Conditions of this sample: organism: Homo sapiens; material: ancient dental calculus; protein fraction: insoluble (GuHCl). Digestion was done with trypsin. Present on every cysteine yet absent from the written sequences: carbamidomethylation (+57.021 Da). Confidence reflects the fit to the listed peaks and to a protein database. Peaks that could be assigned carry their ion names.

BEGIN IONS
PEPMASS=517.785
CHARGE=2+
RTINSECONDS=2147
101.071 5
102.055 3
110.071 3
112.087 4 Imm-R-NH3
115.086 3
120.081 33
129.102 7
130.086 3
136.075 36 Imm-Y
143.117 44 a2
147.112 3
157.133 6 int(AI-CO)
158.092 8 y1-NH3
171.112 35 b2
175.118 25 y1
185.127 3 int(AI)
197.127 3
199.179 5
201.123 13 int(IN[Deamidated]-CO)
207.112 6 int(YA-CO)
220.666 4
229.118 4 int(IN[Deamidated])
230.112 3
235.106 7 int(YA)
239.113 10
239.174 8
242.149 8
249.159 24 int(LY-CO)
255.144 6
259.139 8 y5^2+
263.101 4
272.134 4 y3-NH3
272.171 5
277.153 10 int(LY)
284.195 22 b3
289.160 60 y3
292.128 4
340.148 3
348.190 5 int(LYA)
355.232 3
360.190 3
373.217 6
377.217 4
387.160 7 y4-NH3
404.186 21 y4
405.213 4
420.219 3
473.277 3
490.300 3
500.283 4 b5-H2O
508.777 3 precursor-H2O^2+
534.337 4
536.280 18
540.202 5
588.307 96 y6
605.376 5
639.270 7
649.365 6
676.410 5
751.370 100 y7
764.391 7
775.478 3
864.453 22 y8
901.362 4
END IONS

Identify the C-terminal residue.
Arginine (R).

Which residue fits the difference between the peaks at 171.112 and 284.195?
Peak-to-peak difference 113.083; matches leucine or isoleucine (L/I), residue mass 113.084.

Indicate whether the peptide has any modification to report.
Yes. Reportable: deamidation on N7.

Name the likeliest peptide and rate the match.
GLLYAIN[Deamidated]GGR
Conf.: 0.99